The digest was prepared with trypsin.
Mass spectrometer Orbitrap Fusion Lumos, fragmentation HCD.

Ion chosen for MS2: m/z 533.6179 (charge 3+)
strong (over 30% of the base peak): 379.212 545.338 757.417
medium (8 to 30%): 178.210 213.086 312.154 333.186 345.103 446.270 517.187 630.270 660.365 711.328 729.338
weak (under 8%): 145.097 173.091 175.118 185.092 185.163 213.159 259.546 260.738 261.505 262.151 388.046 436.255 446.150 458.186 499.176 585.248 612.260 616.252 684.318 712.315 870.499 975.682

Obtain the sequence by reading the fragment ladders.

The neutral mass is 1597.832 Da for the 3+ precursor at m/z 533.6179.

Start at 19.018 (water plus a proton) and follow the y series from the C-terminus:
y1 175.118: +156.100 = R
y2 262.151: +87.033 = S
y3 333.186: +71.035 = A
y4 446.270: +113.084 = L/I
y5 545.338: +99.068 = V
y6 660.365: +115.027 = D
y7 757.417: +97.052 = P
y8 870.499: +113.082 = L/I
Last y -> MH+ (whole peptide): 728.34 = an unread stretch

b-ion series, N-terminus onward, starting at 1.007 (a proton):
b2 173.091: +172.084 = a mass that would fit A + T
b? 517.187: +344.096 = an unread stretch
b? 630.270: +113.083 = L/I
b? 729.338: +99.068 = V

Sequence with mass gaps: (172.084 Da)(344.096 Da)LVLPDVLASR. Each L may be isoleucine.

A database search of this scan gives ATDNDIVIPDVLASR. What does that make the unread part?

- AT: calculated 172.085, observed 172.084
- DND: calculated 344.097, observed 344.096
Total: 1597.831 Da calculated, 1597.832 Da from the precursor.

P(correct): 0.99
Fragment assignments: y_1 (175.118), y_2 (262.151), y_3 (333.186), y_4 (446.270), y_5 (545.338), y_6 (660.365), y_7 (757.417), y_7(2+) (379.212), y_8 (870.499), b_2 (173.091), b_5 (517.187), b_6 (630.270), b_7 (729.338), b_5-H2O (499.176), b_6-H2O (612.260), b_7-H2O (711.328), b_7-NH3 (712.315), a_2 (145.097), int PD-CO (185.092), int IV-CO (185.163), int PD (213.086), int IV (213.159), int PDV (312.154), int DND (345.103), int TDND (446.150), int DNDI (458.186)